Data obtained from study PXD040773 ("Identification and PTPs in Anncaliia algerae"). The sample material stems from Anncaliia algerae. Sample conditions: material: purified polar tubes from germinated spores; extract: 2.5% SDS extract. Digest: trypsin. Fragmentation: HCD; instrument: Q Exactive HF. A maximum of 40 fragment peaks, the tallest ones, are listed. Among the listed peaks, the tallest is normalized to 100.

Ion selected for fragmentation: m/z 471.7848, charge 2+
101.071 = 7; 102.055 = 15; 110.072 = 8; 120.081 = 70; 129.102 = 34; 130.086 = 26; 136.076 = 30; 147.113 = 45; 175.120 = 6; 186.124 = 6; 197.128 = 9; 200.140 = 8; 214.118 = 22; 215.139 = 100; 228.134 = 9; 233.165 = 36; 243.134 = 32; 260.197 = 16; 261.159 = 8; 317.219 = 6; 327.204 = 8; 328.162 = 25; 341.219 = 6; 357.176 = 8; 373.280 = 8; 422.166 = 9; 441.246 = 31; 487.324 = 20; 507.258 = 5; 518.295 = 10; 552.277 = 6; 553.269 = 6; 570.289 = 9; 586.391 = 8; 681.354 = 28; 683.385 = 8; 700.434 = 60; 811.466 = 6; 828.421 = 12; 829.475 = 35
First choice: LENVNLIK
Confidence in the match: 99%
Mods: none; Chemical formula: C42H75N11O13; Monoisotopic mass: 941.5546 Da; Explained intensity: 68%; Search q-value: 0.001; Protein match: Large ribosomal subunit protein uL15/eL18 domain-containing protein (H312_03541, A0A059EWK5); Residues: 130-137; Species: Anncaliia algerae
Labelled peaks: {"102.055": "immonium E", "129.102": "y1-H2O", "130.086": "y1-NH3", "147.113": "y1", "186.124": "NV-CO internal", "200.140": "NL-CO internal", "214.118": "NV internal", "215.139": "a2", "228.134": "NL internal", "243.134": "b2", "260.197": "y2", "327.204": "VNL internal", "328.162": "NVN internal", "341.219": "NLI internal", "357.176": "b3", "373.280": "y3", "441.246": "NVNL internal", "487.324": "y4", "552.277": "b5-H2O", "570.289": "b5", "586.391": "y5", "700.434": "y6", "811.466": "y7-H2O", "829.475": "y7"}